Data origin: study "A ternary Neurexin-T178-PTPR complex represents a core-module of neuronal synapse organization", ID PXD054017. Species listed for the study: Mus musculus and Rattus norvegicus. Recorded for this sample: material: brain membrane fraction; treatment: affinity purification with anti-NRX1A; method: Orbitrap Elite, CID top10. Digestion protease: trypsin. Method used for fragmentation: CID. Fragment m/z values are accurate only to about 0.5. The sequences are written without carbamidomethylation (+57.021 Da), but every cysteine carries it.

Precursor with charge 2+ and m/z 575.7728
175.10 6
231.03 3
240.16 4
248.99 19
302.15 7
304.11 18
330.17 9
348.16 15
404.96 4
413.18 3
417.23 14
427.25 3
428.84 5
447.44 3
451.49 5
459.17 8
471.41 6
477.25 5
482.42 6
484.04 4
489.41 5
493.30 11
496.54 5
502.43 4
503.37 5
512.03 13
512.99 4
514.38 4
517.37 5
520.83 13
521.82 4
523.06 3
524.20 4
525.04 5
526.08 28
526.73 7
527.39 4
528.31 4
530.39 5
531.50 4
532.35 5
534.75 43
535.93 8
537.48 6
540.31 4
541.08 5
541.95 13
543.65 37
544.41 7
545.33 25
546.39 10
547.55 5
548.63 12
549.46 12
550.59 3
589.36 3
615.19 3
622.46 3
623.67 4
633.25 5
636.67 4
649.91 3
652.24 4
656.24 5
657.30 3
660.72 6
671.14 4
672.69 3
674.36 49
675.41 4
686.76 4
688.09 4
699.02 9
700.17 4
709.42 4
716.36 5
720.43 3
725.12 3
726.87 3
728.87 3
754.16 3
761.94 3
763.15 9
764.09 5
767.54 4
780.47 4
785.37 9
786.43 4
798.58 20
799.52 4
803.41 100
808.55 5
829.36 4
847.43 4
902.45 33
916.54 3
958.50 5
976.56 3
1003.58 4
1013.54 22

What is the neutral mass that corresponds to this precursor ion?
The neutral mass is 1149.531 Da, from (m/z − 1.00728) × 2.

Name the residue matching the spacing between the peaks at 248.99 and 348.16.
It works out to 99.17, which fits valine (V) (residue mass 99.07).

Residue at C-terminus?
R, arginine.

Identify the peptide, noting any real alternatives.
- M[Oxidation]TVEEQLER, 99%

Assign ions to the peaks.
[(175.10, "y1"), (231.03, "b2-18"), (248.99, "b2"), (304.11, "y2"), (330.17, "b3-18"), (348.16, "b3"), (417.23, "y3"), (459.17, "b4-18"), (477.25, "b4"), (493.30, "y8-18^2"), (527.39, "y4-18"), (528.31, "y4-17"), (545.33, "y4"), (546.39, "y4 iso1"), (674.36, "y5"), (675.41, "y5 iso1"), (716.36, "b6-18"), (785.37, "y6-18"), (803.41, "y6"), (829.36, "b7-18"), (847.43, "b7"), (902.45, "y7"), (958.50, "b8-18"), (1003.58, "y8")]

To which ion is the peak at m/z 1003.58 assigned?
At m/z 1003.58: y8, corresponding to the last 8 residues (TVEEQLER), charge 1+.